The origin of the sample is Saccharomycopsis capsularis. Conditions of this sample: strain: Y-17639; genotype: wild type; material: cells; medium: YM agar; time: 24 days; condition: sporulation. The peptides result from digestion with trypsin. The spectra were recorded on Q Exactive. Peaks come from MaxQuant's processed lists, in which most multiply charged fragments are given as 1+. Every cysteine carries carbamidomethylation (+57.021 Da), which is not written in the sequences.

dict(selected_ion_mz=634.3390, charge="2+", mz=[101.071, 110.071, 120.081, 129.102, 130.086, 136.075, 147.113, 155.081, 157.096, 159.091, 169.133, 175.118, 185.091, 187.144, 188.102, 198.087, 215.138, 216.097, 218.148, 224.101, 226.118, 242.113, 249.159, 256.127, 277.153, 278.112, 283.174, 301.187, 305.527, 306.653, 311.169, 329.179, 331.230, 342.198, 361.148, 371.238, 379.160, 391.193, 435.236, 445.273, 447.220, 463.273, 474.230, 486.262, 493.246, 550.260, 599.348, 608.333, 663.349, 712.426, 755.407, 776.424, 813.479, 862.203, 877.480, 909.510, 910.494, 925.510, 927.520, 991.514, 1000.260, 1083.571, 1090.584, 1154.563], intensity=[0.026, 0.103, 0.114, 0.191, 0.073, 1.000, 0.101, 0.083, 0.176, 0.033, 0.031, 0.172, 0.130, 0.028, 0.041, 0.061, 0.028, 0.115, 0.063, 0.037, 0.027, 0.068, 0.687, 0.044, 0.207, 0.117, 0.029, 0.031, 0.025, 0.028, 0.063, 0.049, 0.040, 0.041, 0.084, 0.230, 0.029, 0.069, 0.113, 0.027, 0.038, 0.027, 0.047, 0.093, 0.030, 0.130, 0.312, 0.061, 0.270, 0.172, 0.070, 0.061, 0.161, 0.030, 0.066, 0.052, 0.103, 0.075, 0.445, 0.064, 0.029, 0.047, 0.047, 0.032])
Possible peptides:
* SPGTGLFYNLAK (very strong)
PTMs: none; Calculated mass: 1266.6608 Da; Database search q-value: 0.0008; Protein: NAD-dependent protein deacetylase (DASC09_056660, A0AAV5QUU5); Residues: 50-61
Labelled peaks: y1 147.113, y2 218.148, y3 331.230, y4 445.273, y5 608.333, y6 755.407, y8 925.510, y10 1083.571, b2 185.091, b3 242.113, y1-H2O 129.102, y1-NH3 130.086, b3-H2O 224.101, a2 157.096, internal-GTG-H2O 198.087, internal-GTG 216.097, internal-PGT 256.127, internal-GTGL 329.179, internal-YNL 391.193, F immonium 120.081, Y immonium 136.075